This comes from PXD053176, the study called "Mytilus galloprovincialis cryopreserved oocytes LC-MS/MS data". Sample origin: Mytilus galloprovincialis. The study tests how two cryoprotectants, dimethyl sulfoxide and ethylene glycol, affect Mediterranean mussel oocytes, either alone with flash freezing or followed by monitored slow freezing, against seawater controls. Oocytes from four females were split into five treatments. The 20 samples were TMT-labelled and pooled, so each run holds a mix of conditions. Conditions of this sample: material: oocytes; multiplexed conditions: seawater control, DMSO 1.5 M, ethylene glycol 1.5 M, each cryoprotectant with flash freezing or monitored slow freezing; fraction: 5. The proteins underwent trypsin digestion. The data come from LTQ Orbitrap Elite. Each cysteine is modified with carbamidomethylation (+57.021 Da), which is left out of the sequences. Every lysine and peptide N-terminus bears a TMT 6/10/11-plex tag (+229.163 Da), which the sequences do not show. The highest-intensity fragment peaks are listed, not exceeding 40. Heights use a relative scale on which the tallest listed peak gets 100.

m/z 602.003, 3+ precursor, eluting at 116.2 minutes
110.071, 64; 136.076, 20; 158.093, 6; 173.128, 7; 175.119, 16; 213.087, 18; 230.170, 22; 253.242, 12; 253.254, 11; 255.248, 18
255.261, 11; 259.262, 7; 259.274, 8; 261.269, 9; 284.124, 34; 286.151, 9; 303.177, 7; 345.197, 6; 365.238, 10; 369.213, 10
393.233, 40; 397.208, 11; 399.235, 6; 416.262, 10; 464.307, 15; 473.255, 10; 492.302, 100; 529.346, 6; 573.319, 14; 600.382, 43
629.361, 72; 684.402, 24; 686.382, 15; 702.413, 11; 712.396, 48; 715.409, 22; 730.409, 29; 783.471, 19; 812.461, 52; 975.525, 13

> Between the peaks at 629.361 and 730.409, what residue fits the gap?
For a gap of 101.048, the match is threonine (T), with residue mass 101.048.

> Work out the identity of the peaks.
175.119 -> y1 +R | 303.177 -> y3 +GA | 416.262 -> y4 +L | 529.346 -> y5 +L | 600.382 -> y6 +A | 715.409 -> y7 +D | 812.461 -> y8 +P | 975.525 -> y9 +Y | 393.233 -> b1 +Y | 492.302 -> b2 +V | 629.361 -> b3 +H | 730.409 -> b4 +T | 158.093 -> y1-NH3 | 286.151 -> y3-NH3 | 399.235 -> y4-NH3 | 712.396 -> b4-H2O | 365.238 -> a1 | 464.307 -> a2 | 702.413 -> a4 | 213.087 -> PD internal | 284.124 -> PDA internal | 397.208 -> PDAL internal | 110.071 -> immonium H | 136.076 -> immonium Y | 230.170 -> tag ion

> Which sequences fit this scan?
YVHTVYPDALLGAR
Confidence in the match: 0.99

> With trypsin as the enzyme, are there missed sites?
The peptide contains none.

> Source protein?
Hexosyltransferase (MGAL_10B000934, A0A8B6DKC4), residues 7 to 20.

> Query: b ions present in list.
b1, b2, b3 and b4.

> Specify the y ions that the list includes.
y1, y3, y4, y5, y6, y7, y8 and y9.